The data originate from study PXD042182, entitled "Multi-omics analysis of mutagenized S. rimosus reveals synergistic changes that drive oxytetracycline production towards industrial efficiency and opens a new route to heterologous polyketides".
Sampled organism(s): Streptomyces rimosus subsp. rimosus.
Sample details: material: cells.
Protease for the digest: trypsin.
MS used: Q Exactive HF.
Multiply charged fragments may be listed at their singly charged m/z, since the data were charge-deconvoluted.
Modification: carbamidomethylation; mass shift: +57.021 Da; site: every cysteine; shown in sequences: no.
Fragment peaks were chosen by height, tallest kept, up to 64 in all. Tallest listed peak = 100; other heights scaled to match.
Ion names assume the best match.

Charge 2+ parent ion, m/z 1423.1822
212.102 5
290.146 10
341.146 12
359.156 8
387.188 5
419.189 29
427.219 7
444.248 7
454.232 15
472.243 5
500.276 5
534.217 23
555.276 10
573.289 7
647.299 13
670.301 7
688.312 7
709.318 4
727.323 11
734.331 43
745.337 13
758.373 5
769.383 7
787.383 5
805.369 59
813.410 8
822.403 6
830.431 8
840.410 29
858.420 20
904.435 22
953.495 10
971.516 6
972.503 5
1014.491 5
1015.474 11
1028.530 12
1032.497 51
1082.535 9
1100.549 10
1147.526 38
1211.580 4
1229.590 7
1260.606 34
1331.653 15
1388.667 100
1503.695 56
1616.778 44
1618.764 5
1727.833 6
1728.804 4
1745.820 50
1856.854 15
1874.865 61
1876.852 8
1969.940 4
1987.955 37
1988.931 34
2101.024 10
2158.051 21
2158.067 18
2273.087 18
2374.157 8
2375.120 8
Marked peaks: b(3)-H2O 212.10 | y(2) 290.15 | b(4)-H2O 341.15 | b(4) 359.16 | internal LTDG 387.19 | y(3) 419.19 | a(5) 444.25 | b(5)-H2O 454.23 | b(5) 472.24 | y(4) 534.22 | b(6)-H2O 555.28 | b(6) 573.29 | y(5) 647.30 | b(7)-H2O 670.30 | b(7) 688.31 | b(8)-H2O 727.32 | y(6) 734.33 | b(8) 745.34 | y(7) 805.37 | a(9) 830.43 | b(9)-H2O 840.41 | b(9) 858.42 | y(8) 904.44 | b(10)-H2O 953.50 | y(9)-H2O 1014.49 | y(9)-NH3 1015.47 | y(9) 1032.50 | b(11)-H2O 1082.54 | b(11) 1100.55 | y(10) 1147.53 | b(12)-H2O 1211.58 | b(12) 1229.59 | y(11) 1260.61 | y(12) 1331.65 | y(13) 1388.67 | y(14) 1503.70 | y(15) 1616.78 | y(16)-NH3 1728.80 | y(16) 1745.82 | y(17)-H2O 1856.85 | y(17) 1874.87 | y(18)-H2O 1969.94 | y(18) 1987.96 | y(19) 2101.02 | y(20) 2158.05 | y(21) 2273.09
Match: AGTELTDGLLEELDGALDQVASLDEDR, very high
Formula: C118H193N31O50
Mass error: -0.5 ppm
Bond coverage: 22 of 26
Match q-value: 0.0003
Protein: NAD-specific glutamate dehydrogenase (gdhB2, A0ABY3Z564)
Observed mass: 2844.350 Da
Order not shown by the fragments: A1-E4, D26-R27